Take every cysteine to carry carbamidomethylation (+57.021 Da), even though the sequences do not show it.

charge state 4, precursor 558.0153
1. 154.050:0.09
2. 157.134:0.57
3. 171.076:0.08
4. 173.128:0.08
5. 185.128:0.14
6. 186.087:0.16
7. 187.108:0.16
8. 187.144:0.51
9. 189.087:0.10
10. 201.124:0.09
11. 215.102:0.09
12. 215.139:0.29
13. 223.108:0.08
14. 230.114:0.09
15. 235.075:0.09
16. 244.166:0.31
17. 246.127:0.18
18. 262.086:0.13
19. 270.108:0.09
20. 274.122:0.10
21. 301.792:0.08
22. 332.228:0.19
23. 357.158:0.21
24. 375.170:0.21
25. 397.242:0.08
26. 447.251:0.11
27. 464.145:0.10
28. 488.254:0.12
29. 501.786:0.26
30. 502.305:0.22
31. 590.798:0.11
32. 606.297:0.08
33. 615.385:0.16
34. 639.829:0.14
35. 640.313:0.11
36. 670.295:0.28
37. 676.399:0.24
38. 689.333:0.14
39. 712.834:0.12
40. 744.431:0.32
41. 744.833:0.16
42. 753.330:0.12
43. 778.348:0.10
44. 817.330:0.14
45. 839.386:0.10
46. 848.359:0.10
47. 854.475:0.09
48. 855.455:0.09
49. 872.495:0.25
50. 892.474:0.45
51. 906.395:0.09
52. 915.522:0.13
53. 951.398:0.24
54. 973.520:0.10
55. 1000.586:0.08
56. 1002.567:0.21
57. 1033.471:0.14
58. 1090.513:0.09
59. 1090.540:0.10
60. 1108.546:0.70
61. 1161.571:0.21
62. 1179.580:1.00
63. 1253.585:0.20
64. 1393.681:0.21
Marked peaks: 332.228 [y3 +GKK], 447.251 [y4 +D], 676.399 [y6 +TK], 892.474 [y8 +SE], 1108.546 [y10 +SE], 1179.580 [y11 +A], 639.829 [y12++ +V], 1393.681 [y13 +D], 215.139 [b2 +LT], 375.170 [b3 +C], 488.254 [b4 +L], 689.333 [b6 +SN], 951.398 [b8 +M[Oxidation]D], 1090.540 [y10-H2O], 1161.571 [y11-H2O], 357.158 [b3-H2O], 187.144 [a2], 173.128 [int(LS-CO)], 187.108 [int(DV-CO)], 201.124 [int(LS)], 215.102 [int(DV)], 246.127 [int(CL-CO)], 262.086 [int(TC)], 274.122 [int(CL)], 464.145 [int(SNM[Oxidation]D)]
What it could be: {"LTCLSNM[Oxidation]DVASESETKDGKK": "almost certain"}
Mods: oxidation on M7
Monoisotopic mass: 2228.0301 Da
Mass error: +0.9 ppm
Matched intensity: 51%
Bond coverage: 12 of 19
Precursor neutral mass: 2228.032 Da
Residues the ladder does not order: L1-T2, S5-N6, S11-E12, S13-E14, T15-K16, G18-K20

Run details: The sample is from Sordaria macrospora. Conditions of this sample: strain: R19027 (wild type); genotype: wild type; genome: PRJNA391581; material: mycelium; time: 7 days; medium: BMM liquid medium; method: trypsin digestion, pH 8. Enzymatic digestion was performed using trypsin.